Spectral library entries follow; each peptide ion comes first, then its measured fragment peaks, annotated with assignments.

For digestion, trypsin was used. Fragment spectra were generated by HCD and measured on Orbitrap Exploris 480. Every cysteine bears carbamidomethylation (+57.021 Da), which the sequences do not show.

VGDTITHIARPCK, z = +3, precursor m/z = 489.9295
684.856 (1.000) y12++
129.102 (0.412) a2
656.345 (0.217) y11++
631.334 (0.170) y5
598.832 (0.153) y10++
491.766 (0.150) y8++
120.081 (0.149)
147.113 (0.147) y1
744.419 (0.143) y6
881.477 (0.137) y7
982.524 (0.137) y8
187.144 (0.135) TI-CO internal
157.097 (0.121) b2
441.243 (0.104) y7++
675.852 (0.103) y12-H2O++
458.759 (0.102)
272.171 (0.087)
708.313 (0.087)
130.086 (0.083) y1-NH3
457.780 (0.081)
548.306 (0.076) y9++
620.809 (0.070)
457.280 (0.070)
110.071 (0.066) imm. H
274.103 (0.062) GDT internal
404.196 (0.061) y3
173.128 (0.058)
215.139 (0.056) TI internal
619.294 (0.056)
738.380 (0.053)
136.076 (0.052)
765.335 (0.052)
175.119 (0.050)
965.514 (0.046)
849.440 (0.045)
480.761 (0.044)
481.772 (0.040)
625.292 (0.036)
214.086 (0.033)
560.299 (0.032) y4
102.055 (0.031)
272.125 (0.031) b3
831.443 (0.030)
720.392 (0.029)
764.471 (0.027)
239.114 (0.027) TH internal
204.135 (0.027)
777.432 (0.026)
732.371 (0.026)
647.341 (0.026) y11-H2O++
607.283 (0.024)
275.207 (0.024)
834.449 (0.022)
217.082 (0.021) DT internal
143.118 (0.020)
256.092 (0.020) GDT-H2O internal
597.300 (0.020)
101.071 (0.020)
851.462 (0.019)
197.128 (0.019) TI-H2O internal
809.419 (0.019)
189.087 (0.018) DT-CO internal
701.348 (0.018)
101.107 (0.017) imm. K
Est. probability: 99%

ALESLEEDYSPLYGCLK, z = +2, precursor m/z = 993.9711
850.449 (1.000) y7
369.224 (0.915)
185.128 (0.829) b2
1473.656 (0.769) y12
937.482 (0.751) y8
1344.612 (0.728) y11
477.247 (0.593) y4
157.133 (0.531) a2
1215.573 (0.515) y10
1100.546 (0.479) y9
640.311 (0.409) y5
383.193 (0.405) b4-H2O
401.208 (0.315) b4
985.487 (0.283)
230.113 (0.224)
330.166 (0.219) LES internal
314.170 (0.218) b3
496.278 (0.213) b5-H2O
1673.774 (0.196) y14
243.133 (0.184) LE internal
742.359 (0.184)
1587.737 (0.174) y13 M+1
312.155 (0.172) LES-H2O internal
147.113 (0.164) y1
214.155 (0.158)
525.312 (0.150)
1586.745 (0.147) y13
486.287 (0.144)
643.321 (0.143) b6
1069.568 (0.142)
420.225 (0.141) y3
887.407 (0.140) b8
1455.656 (0.139) y12-H2O
976.495 (0.138)
201.123 (0.135) SL internal
953.496 (0.130)
1245.663 (0.127)
683.297 (0.127)
129.102 (0.122) y1-H2O
1141.614 (0.119)
514.279 (0.118) b5
468.282 (0.117)
985.004 (0.117)
1326.607 (0.106) y11-H2O
751.896 (0.105)
1287.689 (0.103)
930.502 (0.102)
1140.615 (0.098)
173.128 (0.097) SL-CO internal
740.468 (0.094)
217.081 (0.093) ES internal
260.196 (0.090) y2
199.071 (0.090) ES-H2O internal
1223.680 (0.089)
1106.632 (0.089)
781.470 (0.088)
629.277 (0.087)
625.311 (0.087) b6-H2O
1213.693 (0.086)
102.055 (0.085) imm. E
738.462 (0.085)
1024.533 (0.085)
242.149 (0.085)
585.323 (0.082)
Est. probability: 99%

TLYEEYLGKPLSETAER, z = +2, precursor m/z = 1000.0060
902.457 (1.000) y8
1087.575 (0.718) y10
1200.661 (0.300) y11
981.435 (0.262)
892.939 (0.249) y15++
990.991 (0.235) precursor-H2O++
1363.723 (0.195) y12
799.351 (0.174) b6
1030.552 (0.159) y9
111.113 (0.150)
787.361 (0.147)
636.287 (0.143) b5
990.480 (0.140)
615.314 (0.126)
175.119 (0.125) y1
766.301 (0.122)
215.139 (0.119) b2
111.169 (0.116)
422.156 (0.116) YEE internal
781.341 (0.115) b6-H2O
187.144 (0.110) a2
811.404 (0.104) y14++
618.275 (0.100) b5-H2O
136.076 (0.100) imm. Y
912.432 (0.099) b7
1492.765 (0.095) y13
293.113 (0.087) YE internal
695.266 (0.087)
507.244 (0.086) b4
129.102 (0.086)
111.052 (0.086)
978.485 (0.084)
871.339 (0.081)
746.884 (0.078) y13++
1382.667 (0.077)
856.383 (0.076)
378.202 (0.075) b3
731.364 (0.072)
771.355 (0.066) a6
1277.591 (0.066)
682.366 (0.064) y12++
1181.549 (0.064)
853.330 (0.063)
330.167 (0.063) LSE internal
894.425 (0.063) b7-H2O
979.470 (0.062)
968.487 (0.061)
1110.505 (0.061)
1381.681 (0.059)
1621.800 (0.059) y14
692.318 (0.058) y6
730.367 (0.058)
775.363 (0.058)
385.133 (0.053)
476.251 (0.053) y4
1162.567 (0.052)
284.170 (0.052)
884.430 (0.052)
1153.570 (0.052)
845.400 (0.051)
468.247 (0.051)
667.271 (0.049)
1040.560 (0.047)
608.293 (0.046) a5
Est. probability: 99%

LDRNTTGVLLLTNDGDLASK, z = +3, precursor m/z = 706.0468
856.488 (1.000)
1199.626 (0.753)
213.160 (0.627)
1100.559 (0.554)
185.165 (0.532)
857.458 (0.426) b8
970.531 (0.402) b9
920.431 (0.391) y9
1083.614 (0.235) b10
1033.516 (0.212) y10
819.385 (0.209) y8
985.530 (0.195)
485.769 (0.137) b9++
858.450 (0.135)
428.748 (0.133)
344.145 (0.114)
429.230 (0.106) b8++
215.102 (0.093)
758.381 (0.090) b7
573.336 (0.088)
457.230 (0.087)
590.316 (0.082) y6
415.229 (0.075)
474.267 (0.073)
1146.591 (0.069) y11
1028.539 (0.067)
234.144 (0.067) y2
312.227 (0.066)
427.255 (0.066)
759.429 (0.064)
528.311 (0.060)
683.416 (0.059)
418.266 (0.057) y4
199.180 (0.057)
556.298 (0.056)
175.119 (0.056)
305.181 (0.052) y3
471.773 (0.051)
443.215 (0.051)
542.315 (0.051) b10++
942.534 (0.049) a9
829.456 (0.049) a8
227.175 (0.046)
1196.719 (0.044) b11
1015.506 (0.043) y10-H2O
600.315 (0.043) b5
245.076 (0.042)
1016.497 (0.042) y10-NH3
1298.696 (0.041)
358.160 (0.041)
1147.609 (0.038)
420.220 (0.037) b8-H2O++
1055.625 (0.037) a10
903.405 (0.037) y9-NH3
133.294 (0.035)
477.261 (0.035) b9-NH3++
147.113 (0.034) y1
215.139 (0.033)
927.492 (0.032)
672.406 (0.031)
700.035 (0.031) precursor-H2O+++
967.510 (0.031)
476.766 (0.030) b9-H2O++
798.448 (0.030)
Est. probability: 99%